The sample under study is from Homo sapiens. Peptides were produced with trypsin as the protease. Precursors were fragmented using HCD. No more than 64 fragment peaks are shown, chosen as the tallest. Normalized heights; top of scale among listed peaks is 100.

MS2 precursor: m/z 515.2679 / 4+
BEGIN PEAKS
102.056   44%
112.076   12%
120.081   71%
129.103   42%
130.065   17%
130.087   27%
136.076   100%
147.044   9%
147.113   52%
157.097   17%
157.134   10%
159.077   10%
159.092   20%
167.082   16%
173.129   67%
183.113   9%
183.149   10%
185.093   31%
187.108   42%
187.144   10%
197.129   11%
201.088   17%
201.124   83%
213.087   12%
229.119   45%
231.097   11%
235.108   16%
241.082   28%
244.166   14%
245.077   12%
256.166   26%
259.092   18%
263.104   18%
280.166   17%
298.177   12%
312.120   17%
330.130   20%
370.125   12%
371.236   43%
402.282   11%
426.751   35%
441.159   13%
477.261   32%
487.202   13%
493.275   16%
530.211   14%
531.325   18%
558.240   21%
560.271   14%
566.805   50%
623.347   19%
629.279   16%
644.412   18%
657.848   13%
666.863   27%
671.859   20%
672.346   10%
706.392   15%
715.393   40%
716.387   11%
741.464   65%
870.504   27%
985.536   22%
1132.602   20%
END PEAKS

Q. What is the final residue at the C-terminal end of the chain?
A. That is lysine (K).

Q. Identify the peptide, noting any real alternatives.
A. VEEEAAPSIFDEPLERVK (confidence 99%)

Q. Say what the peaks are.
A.
  201.124 a2
  120.081 immonium F
  741.464 y6
  147.113 y1
  566.805 y9^2+
  229.119 b2
  102.056 immonium E
  371.236 y6^2+
  129.103 y1-H2O
  715.393 y12^2+
  426.751 y7-H2O^2+
  477.261 y12^3+
  185.093 internal PS
  241.082 internal EE-H2O
  130.087 y1-NH3
  870.504 y7
  666.863 y11^2+
  985.536 y8
  558.240 b5
  1132.602 y9
  330.130 internal EEA
  623.347 y10^2+
  259.092 internal EE
  531.325 y4
  263.104 internal FD
  644.412 y5
  312.120 internal EEA-H2O
  201.088 internal EA
  280.166 internal PSI-H2O
  157.097 internal PS-CO
  629.279 b6
  167.082 internal PS-H2O
  235.108 internal FD-CO
  493.275 y8^2+
  706.392 y12-H2O^2+
  560.271 internal PSIFD
  487.202 b4
  298.177 internal PSI
  245.077 internal DE
  231.097 internal EE-CO
  402.282 y3

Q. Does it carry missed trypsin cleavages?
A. 1 missed, following R16.

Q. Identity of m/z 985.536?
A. m/z 985.536 is assigned as y8, that is, the last 8 residues (DEPLERVK), charge 1+.